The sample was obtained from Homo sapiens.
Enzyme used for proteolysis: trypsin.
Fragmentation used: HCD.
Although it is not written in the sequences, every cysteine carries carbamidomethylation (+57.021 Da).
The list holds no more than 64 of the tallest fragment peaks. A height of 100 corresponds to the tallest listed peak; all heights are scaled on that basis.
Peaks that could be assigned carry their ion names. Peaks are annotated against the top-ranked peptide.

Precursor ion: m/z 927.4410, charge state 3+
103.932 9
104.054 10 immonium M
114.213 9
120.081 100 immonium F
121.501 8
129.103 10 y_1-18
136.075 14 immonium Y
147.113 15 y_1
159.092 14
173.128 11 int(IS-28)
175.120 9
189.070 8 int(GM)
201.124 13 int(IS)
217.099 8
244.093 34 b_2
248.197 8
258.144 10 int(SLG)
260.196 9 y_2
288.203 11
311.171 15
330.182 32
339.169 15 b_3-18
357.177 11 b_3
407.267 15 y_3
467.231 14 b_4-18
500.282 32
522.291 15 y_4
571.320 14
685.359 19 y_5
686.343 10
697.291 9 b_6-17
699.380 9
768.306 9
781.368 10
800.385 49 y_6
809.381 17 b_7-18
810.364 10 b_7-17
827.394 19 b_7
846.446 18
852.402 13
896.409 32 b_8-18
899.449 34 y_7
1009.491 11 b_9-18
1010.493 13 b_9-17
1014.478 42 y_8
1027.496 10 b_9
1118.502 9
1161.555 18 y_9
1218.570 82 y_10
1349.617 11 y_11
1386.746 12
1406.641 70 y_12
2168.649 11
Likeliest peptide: ENIQDNISLFSLGMGFDVDYDFLK
Reliability: 99%
Close rivals: none
Calculated mass: 2779.3051 Da
Matched intensity: 74%
Cleavages seen: 16 of 23
Protein match: Inter-alpha-trypsin inhibitor heavy chain H2 (ITIH2, P19823)